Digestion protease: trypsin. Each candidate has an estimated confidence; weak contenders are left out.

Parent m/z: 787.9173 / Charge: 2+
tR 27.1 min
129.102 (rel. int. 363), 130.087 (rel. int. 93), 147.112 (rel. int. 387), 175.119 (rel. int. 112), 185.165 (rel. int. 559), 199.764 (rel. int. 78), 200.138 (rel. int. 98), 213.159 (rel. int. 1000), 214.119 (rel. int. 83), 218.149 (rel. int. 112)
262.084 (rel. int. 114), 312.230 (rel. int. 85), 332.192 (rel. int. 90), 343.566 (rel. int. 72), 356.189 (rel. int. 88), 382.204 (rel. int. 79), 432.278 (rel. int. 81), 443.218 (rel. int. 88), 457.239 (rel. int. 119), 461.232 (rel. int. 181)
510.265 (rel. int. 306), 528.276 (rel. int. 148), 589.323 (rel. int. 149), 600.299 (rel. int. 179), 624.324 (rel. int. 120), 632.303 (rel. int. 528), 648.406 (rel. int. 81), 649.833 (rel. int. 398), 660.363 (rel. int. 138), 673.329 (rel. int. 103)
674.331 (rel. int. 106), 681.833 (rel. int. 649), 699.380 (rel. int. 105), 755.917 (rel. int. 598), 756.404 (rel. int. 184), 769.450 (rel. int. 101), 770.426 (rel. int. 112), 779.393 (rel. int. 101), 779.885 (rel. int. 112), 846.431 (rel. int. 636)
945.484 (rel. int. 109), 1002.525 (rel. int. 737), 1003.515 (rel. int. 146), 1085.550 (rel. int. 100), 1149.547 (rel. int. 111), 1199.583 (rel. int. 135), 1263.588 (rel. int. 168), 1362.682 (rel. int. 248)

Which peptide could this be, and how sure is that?
- IVVNM[Oxidation]GVGEAKENAK | 99%

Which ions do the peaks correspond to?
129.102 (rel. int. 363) y1-H2O, 130.087 (rel. int. 93) y1-NH3, 147.112 (rel. int. 387) y1, 175.119 (rel. int. 112) unassigned, 185.165 (rel. int. 559) a2, 199.764 (rel. int. 78) unassigned, 200.138 (rel. int. 98) y2-H2O, 213.159 (rel. int. 1000) b2, 214.119 (rel. int. 83) internal VN, 218.149 (rel. int. 112) y2
262.084 (rel. int. 114) internal NM[Oxidation], 312.230 (rel. int. 85) b3, 332.192 (rel. int. 90) y3, 343.566 (rel. int. 72) unassigned, 356.189 (rel. int. 88) unassigned, 382.204 (rel. int. 79) unassigned, 432.278 (rel. int. 81) unassigned, 443.218 (rel. int. 88) y4-H2O, 457.239 (rel. int. 119) unassigned, 461.232 (rel. int. 181) y4
510.265 (rel. int. 306) unassigned, 528.276 (rel. int. 148) unassigned, 589.323 (rel. int. 149) y5, 600.299 (rel. int. 179) y12-CH4SO++, 624.324 (rel. int. 120) unassigned, 632.303 (rel. int. 528) y12++, 648.406 (rel. int. 81) unassigned, 649.833 (rel. int. 398) y13-CH4SO++, 660.363 (rel. int. 138) y6, 673.329 (rel. int. 103) y13-NH3++
674.331 (rel. int. 106) unassigned, 681.833 (rel. int. 649) y13++, 699.380 (rel. int. 105) unassigned, 755.917 (rel. int. 598) prec-CH4SO++, 756.404 (rel. int. 184) unassigned, 769.450 (rel. int. 101) unassigned, 770.426 (rel. int. 112) unassigned, 779.393 (rel. int. 101) prec-NH3++, 779.885 (rel. int. 112) unassigned, 846.431 (rel. int. 636) y8
945.484 (rel. int. 109) y9, 1002.525 (rel. int. 737) y10, 1003.515 (rel. int. 146) unassigned, 1085.550 (rel. int. 100) y11-CH4SO, 1149.547 (rel. int. 111) y11, 1199.583 (rel. int. 135) unassigned, 1263.588 (rel. int. 168) y12, 1362.682 (rel. int. 248) y13